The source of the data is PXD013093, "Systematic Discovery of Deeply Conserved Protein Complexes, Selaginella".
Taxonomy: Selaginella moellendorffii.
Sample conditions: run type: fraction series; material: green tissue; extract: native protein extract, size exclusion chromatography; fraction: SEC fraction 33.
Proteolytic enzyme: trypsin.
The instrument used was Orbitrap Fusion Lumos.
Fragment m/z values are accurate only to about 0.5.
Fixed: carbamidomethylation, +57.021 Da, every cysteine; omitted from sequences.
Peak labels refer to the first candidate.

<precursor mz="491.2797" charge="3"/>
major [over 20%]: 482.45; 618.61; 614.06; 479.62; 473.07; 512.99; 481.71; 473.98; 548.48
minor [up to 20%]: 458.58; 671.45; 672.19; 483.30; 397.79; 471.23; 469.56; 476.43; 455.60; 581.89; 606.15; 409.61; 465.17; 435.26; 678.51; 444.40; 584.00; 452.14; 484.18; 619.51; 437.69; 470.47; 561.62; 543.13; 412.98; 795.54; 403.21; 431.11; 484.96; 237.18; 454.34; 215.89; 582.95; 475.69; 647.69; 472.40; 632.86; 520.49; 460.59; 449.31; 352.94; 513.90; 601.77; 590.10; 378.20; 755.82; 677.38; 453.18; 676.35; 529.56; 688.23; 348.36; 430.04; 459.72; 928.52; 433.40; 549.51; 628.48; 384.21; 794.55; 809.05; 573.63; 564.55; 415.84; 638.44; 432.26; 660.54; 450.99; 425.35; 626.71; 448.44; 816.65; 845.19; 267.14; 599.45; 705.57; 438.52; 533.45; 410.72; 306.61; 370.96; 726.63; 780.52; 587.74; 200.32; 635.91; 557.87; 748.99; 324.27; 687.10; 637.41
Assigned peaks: 397.79 = y7^2+, 618.61 = y12^2+, 458.58 = y13^3+, 237.18 = b2
Best match: VHGLATVFSEGVKK
Probability: 0.90
Other contenders: none found
Modifications: none; Precursor error: -1.5 ppm; Backbone bonds with an ion: 3 of 13; Order taken from the database: G3-V7, F8-K14